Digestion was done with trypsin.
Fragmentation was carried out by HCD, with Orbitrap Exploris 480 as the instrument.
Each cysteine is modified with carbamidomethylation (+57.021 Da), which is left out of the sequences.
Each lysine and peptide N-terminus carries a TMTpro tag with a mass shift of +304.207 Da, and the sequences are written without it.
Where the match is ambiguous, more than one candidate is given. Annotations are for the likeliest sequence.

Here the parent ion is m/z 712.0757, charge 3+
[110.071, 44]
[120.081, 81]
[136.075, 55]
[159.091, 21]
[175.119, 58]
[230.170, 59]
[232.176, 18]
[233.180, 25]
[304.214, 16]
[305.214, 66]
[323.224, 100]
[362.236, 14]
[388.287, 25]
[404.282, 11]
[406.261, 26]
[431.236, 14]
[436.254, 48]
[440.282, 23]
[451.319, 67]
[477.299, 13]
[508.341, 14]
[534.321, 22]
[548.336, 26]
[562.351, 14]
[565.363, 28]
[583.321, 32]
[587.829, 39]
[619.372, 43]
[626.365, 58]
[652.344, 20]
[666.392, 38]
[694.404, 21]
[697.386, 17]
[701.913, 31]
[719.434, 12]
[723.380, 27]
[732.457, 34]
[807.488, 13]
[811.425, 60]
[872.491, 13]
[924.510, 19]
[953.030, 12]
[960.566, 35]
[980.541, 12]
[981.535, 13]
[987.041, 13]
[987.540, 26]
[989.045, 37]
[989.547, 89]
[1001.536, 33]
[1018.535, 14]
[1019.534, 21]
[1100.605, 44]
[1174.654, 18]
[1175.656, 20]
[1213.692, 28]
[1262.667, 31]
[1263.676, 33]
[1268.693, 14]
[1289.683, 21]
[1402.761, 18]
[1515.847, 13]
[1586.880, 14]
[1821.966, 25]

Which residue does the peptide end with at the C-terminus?
Arginine, symbol R.

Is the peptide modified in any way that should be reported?
No, nothing to report.

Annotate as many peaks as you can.
175.119 y(1), 304.214 y(2)++, 1174.654 y(6), 587.829 y(6)++, 1289.683 y(7), 1402.761 y(8), 1515.847 y(9), 1586.880 y(10), 406.261 b(1), 477.299 b(2), 548.336 b(3), 619.372 b(4), 732.457 b(5), 960.566 b(7), 719.434 y(3)-NH3, 120.081 immonium F, 136.075 immonium Y, 305.214 cleaved tag, 1175.656 y(6) isotope

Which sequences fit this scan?
TAAALLDQFYEKR [0.99]